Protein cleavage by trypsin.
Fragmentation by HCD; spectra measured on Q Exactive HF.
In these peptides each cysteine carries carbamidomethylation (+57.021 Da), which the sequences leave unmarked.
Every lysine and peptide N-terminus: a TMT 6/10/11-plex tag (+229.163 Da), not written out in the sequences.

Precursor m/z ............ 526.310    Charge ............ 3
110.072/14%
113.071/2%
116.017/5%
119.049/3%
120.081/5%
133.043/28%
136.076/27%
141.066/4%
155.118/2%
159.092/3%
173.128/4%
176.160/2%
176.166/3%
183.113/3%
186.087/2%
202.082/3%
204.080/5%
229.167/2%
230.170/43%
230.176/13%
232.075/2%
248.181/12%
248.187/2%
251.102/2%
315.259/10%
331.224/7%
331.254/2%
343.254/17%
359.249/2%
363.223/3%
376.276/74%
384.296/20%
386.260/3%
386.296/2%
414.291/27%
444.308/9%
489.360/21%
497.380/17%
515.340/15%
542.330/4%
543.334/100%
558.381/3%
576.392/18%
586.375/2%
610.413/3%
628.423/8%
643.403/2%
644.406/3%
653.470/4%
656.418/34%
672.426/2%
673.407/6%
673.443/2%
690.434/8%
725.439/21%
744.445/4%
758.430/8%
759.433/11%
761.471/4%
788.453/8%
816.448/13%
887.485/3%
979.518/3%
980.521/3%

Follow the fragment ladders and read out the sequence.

A neutral mass of 1575.908 Da follows from the precursor at m/z 526.310 with charge 3+.

Take water plus a proton (19.018) as the start and read the y series from the C-terminus:
y1 376.276: +357.258 = K(+229.16)
y2 489.360: +113.084 = L/I
y3 576.392: +87.032 = S
y4 690.434: +114.042 = N
y5 761.471: +71.037 = A
What remains between the final y ion and the whole peptide (MH+)? 815.44 = a stretch that the mass alone does not identify

b-ion ladder, read starting at the N-terminus, from a single proton (1.007):
b1 343.254: +342.247 = L/I with the terminal +229.16
b2 414.291: +71.037 = A
b3 543.334: +129.043 = E
b4 656.418: +113.084 = L/I
b5 816.448: +160.030 = C(+57.02)
b6 887.485: +71.037 = A

The matching peptide is IAELCANSIK; 1575.906 Da is its calculated mass. Telling L from I takes more than these masses.

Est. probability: 99%
What each peak is: 133.043 -> imm. C(cam), 186.087 -> int. AN, 202.082 -> int. NS, 204.080 -> int. CA-28, 230.170 -> tag ion, 232.075 -> int. CA, 315.259 -> a1, 343.254 -> b1, 359.249 -> y1-17, 376.276 -> y1, 386.296 -> a2, 414.291 -> b2, 489.360 -> y2, 515.340 -> a3, 543.334 -> b3, 558.381 -> y3-18, 576.392 -> y3, 628.423 -> a4, 656.418 -> b4, 672.426 -> y4-18, 673.407 -> y4-17, 690.434 -> y4, 744.445 -> y5-17, 761.471 -> y5, 788.453 -> a5, 816.448 -> b5, 887.485 -> b6